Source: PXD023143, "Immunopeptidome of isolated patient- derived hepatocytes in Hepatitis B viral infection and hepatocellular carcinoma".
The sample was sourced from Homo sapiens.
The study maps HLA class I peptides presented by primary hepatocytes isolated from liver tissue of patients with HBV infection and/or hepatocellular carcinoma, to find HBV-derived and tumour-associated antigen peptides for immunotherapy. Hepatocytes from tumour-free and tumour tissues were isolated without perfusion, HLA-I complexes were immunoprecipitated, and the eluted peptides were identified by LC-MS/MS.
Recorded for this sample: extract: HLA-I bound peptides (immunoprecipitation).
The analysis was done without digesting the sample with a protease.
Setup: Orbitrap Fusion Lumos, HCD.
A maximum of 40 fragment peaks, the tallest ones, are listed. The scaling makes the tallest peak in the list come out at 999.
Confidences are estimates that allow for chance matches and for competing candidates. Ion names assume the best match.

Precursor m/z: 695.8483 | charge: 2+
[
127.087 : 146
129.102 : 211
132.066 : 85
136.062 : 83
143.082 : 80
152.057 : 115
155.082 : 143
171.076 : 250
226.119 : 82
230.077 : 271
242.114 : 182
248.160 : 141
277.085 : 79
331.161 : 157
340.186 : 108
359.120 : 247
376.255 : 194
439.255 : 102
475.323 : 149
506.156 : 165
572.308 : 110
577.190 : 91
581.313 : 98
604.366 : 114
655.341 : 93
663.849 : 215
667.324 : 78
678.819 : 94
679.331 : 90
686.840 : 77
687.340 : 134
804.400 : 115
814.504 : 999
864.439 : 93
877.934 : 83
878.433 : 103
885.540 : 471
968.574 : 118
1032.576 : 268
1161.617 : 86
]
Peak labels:
- 248.160: y2
- 376.255: y3
- 475.323: y4
- 604.366: y5
- 814.504: y7
- 885.540: y8
- 1032.576: y9
- 1161.617: y10
- 581.313: y10++
- 230.077: b2
- 359.120: b3
- 506.156: b4
- 577.190: b5
- 129.102: y1-H2O
- 968.574: y9-CH4SO
- 572.308: y10-H2O++
- 663.849: p-CH4SO++
- 686.840: p-H2O++
- 687.340: p-NH3++
- 277.085: EM(ox) internal
- 340.186: PIE internal
- 439.255: PIEV internal
Proposed peptide: NDEM(ox)APIEVKTK
Probability correct: 99%
Modified residues: oxidation on M4 | Chemical formula: C58H99N15O22S | Monoisotopic mass: 1389.6810 Da | Protein: 3-ketoacyl-CoA thiolase, mitochondrial (ACAA2, P42765) | Residues: 200-211 | Taxon: Homo sapiens